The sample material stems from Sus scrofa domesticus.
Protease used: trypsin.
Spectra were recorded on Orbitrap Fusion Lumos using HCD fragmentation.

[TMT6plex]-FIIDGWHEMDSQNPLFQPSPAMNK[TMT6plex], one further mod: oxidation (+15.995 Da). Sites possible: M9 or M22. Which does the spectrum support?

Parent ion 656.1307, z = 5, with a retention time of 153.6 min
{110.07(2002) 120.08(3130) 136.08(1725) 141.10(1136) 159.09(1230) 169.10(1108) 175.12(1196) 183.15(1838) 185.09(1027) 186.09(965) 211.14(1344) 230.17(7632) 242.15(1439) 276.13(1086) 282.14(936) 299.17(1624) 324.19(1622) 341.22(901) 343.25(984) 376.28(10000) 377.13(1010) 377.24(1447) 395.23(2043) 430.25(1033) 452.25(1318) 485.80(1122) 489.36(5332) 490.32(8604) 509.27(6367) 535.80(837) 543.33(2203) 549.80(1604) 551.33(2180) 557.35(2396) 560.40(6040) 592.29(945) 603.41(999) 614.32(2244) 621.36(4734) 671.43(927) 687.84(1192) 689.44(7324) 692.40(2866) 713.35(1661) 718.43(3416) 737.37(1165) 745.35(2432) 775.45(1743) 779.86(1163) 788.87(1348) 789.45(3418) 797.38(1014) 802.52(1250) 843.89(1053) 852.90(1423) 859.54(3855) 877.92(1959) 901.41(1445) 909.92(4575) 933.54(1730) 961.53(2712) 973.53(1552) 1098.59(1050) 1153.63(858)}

The modification must be on M9, not on M22, to fit y3 at 621.36, y5 at 789.45 and b13(2+) at 909.92. Site assignment: M9 ([TMT6plex]-FIIDGWHEM[Oxidation]DSQNPLFQPSPAMNK[TMT6plex]).

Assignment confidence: 0.99
Labelled peaks:
m/z 376.28: y1
m/z 490.32: b2
m/z 230.17: tag ion
m/z 621.36: y3
m/z 909.92: b13(2+)
m/z 789.45: y5
m/z 718.43: b4
m/z 120.08: imm(F)
m/z 692.40: y4
m/z 961.53: b6
m/z 745.35: b10(2+)
m/z 614.32: b8(2+)
m/z 395.23: y5(2+)
m/z 110.07: imm(H)
m/z 183.15: internal PL-28
m/z 775.45: b5
m/z 933.54: a6
m/z 549.80: b7(2+)
m/z 973.53: y7
m/z 377.24: b1
m/z 901.41: b13-17(2+)
m/z 852.90: b12(2+)
m/z 788.87: b11(2+)
m/z 211.14: internal PL
m/z 159.09: imm(W)
m/z 687.84: b9(2+)
m/z 779.86: b11-18(2+)
m/z 141.10: internal PA-28
m/z 169.10: internal PA
m/z 276.13: internal FQ
m/z 843.89: b12-18(2+)
m/z 1098.59: b7
m/z 185.09: internal PS
m/z 603.41: b3
m/z 282.14: internal PSP